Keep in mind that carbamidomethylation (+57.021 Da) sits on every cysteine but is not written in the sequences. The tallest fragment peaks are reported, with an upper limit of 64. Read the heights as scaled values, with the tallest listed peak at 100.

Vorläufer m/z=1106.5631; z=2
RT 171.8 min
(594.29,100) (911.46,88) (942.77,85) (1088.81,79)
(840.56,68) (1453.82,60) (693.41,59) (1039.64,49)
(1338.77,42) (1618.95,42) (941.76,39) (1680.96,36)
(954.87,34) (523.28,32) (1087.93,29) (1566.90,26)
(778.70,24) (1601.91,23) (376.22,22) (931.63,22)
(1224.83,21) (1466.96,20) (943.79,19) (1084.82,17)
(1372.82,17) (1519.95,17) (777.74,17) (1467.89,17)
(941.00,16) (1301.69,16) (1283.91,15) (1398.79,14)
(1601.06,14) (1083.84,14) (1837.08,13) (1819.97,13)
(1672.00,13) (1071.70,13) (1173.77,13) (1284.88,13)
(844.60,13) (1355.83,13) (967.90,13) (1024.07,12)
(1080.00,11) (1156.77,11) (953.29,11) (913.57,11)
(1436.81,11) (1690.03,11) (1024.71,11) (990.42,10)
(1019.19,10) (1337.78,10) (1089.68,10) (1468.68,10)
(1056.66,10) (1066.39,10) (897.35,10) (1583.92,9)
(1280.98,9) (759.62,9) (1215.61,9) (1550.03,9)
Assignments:
mz,ion
376.22,y3
523.28,y4
594.29,y5
693.41,y6
759.62,b7
840.56,y7
911.46,y8
941.00,y17^2
1039.64,y9
1156.77,b11-NH3
1173.77,b11
1224.83,y11
1301.69,b12
1338.77,y12
1355.83,b13-NH3
1372.82,b13
1436.81,y13-NH3
1453.82,y13
1519.95,b14
1566.90,y14
1601.91,b15-NH3
1618.95,b15
1672.00,b16-H2O
1680.96,y15
1690.03,b16
1819.97,b17-NH3
1837.08,b17
Top hit: FLASLNLDNNAQAFVAFSNR
Confidence: 99%
PTMs: none
Formula: C99H150N28O30
Calculated monoisotopic mass: 2211.1073 Da
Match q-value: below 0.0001
Precursor neutral mass: 2211.112 Da
Residues whose order the peaks leave open: F1-A3, S4-L5, N10-A11, S18-R20

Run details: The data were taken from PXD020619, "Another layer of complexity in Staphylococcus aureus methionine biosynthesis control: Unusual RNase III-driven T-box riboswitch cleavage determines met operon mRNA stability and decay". organism=Staphylococcus aureus subsp. aureus str. Newman. Proteins were subjected to digestion with trypsin. For these spectra the fragmentation method was CID. The fragment scans are low resolution (about ±0.5 m/z).